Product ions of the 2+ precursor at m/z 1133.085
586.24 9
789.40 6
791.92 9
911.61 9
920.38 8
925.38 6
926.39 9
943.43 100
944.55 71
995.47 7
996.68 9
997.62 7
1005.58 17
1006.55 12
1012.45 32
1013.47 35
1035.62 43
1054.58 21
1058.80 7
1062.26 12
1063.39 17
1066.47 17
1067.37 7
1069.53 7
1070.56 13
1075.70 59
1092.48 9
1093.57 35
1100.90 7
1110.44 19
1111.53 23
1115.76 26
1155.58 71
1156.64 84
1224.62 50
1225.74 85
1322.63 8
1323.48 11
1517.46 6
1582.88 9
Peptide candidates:
1) [TMT6plex]-VQEK[TMT6plex]PDS[Phospho]PGGSTQIQR (65%)
2) [TMT6plex]-VQEK[TMT6plex]PDSPGGS[Phospho]TQIQR (20%)
3) [TMT6plex]-VQEK[TMT6plex]PDSPGGST[Phospho]QIQR (10%)
Taxon: Homo sapiens; Measured neutral mass: 2264.155 Da
Identified fragments under the best match: 586.24: b3; 789.40: y7; 791.92: y13-H3PO4 2+; 926.39: y9-NH3 or b4-NH3; 943.43: y9; 944.55: y9 isotope; 1012.45: y10-H3PO4; 1092.48: y10-H2O; 1110.44: y10; 1155.58: b6; 1224.62: b7-H3PO4; 1322.63: b7

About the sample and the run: Sample: Homo sapiens. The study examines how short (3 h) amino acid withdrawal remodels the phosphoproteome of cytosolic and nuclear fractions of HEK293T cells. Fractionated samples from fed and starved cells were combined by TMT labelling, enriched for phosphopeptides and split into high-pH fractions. Recorded for this sample: strain: HEK293T; material: cells; extract: phosphopeptide enrichment (Fe-NTA); fraction: 5. Digestion: trypsin. MS2 spectra: CID, acquired on Orbitrap Fusion Lumos. Fragment masses are of low resolution, good to about 0.5 m/z.